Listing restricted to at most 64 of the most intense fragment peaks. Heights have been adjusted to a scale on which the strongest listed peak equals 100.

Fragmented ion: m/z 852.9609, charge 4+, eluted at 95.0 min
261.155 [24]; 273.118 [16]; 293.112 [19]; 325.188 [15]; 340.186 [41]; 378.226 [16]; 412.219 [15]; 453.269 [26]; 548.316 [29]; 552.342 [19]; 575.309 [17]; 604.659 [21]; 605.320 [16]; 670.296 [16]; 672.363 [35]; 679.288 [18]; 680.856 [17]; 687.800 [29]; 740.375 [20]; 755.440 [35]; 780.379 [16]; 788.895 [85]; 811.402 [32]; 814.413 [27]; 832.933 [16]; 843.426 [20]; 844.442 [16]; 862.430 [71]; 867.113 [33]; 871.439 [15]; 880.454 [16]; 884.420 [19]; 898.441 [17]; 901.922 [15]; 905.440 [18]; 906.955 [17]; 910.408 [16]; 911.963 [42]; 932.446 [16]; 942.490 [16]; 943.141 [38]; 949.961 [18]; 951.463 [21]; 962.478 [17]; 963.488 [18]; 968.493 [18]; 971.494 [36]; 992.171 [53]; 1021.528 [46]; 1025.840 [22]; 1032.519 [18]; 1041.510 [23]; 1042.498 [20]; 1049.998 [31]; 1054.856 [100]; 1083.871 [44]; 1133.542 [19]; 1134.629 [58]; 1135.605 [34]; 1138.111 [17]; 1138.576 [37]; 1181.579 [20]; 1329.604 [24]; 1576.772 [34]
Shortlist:
* GQHFLLDPLLPELLVFPAQTDLHEHPLYR, 0.90
PTMs: none
Elemental formula: C161H242N40O42
Precursor error: +3.4 ppm
Matched intensity: 37%
Cleavages seen: 12 of 28
Source protein: 28S rRNA (cytosine-C(5))-methyltransferase (Nsun5, Q8K4F6)
Location: 176-204
Order not shown by the fragments: G1-D7, P8-L9, P11-E12, A18-L22, E24-H25, P26-R29
Fragment assignments: b6-NH3++ 340.186, internal LLPE 453.269, y4 548.316, b12-NH3++ 672.363, b12++ 680.856, y12++ 740.375, y13-NH3++ 780.379, y13++ 788.895, b7 811.402, y6 814.413, y14++ 862.430, y15++ 911.963, y7 951.463, y16++ 968.493, b9 1021.528, b10 1134.629, y19++ 1138.111, y13 1576.772

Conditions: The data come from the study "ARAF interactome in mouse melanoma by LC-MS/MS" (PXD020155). Sample source (organism): Mus musculus. Digestion: trypsin. Instrument and fragmentation method: Q Exactive HF-X, HCD.